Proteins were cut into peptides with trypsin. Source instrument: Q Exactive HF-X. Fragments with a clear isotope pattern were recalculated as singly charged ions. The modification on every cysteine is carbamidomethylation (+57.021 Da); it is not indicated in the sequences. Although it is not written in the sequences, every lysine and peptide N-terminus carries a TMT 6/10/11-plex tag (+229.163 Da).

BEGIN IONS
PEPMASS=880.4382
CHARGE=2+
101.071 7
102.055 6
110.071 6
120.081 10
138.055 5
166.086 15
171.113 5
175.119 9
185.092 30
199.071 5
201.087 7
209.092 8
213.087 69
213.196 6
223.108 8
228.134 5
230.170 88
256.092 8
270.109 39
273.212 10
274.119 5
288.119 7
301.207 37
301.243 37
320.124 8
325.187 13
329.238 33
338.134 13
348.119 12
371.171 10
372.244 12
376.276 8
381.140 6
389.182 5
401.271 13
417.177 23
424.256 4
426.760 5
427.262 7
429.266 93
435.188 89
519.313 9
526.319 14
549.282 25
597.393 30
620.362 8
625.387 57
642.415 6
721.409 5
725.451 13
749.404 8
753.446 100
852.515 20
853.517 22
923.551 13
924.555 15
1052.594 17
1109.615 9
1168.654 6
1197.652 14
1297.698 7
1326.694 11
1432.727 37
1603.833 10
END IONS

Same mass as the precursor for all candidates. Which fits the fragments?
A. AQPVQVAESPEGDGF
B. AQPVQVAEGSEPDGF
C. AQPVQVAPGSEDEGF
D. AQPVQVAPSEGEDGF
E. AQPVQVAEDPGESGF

It's B: AQPVQVAEGSEPDGF.

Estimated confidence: almost certain
Peak identities: 101.07 = imm(Q), 102.06 = imm(E), 120.08 = imm(F), 166.09 = y1, 171.11 = internal VA, 185.09 = internal PD-CO, 201.09 = internal AE, 213.09 = internal PD, 223.11 = y2, 228.13 = internal VQ, 230.17 = cleaved tag, 270.11 = internal PDG, 273.21 = a1, 301.21 = b1, 320.12 = y3-H2O, 325.19 = internal QPV, 338.13 = y3, 401.27 = a2, 417.18 = y4-H2O, 424.26 = internal PVQV, 429.27 = b2, 435.19 = y4, 526.32 = b3, 597.39 = a4, 625.39 = b4, 725.45 = a5, 753.45 = b5, 852.52 = b6, 853.52 = b6 iso1, 923.55 = b7, 924.56 = b7 iso1, 1052.59 = b8, 1109.62 = b9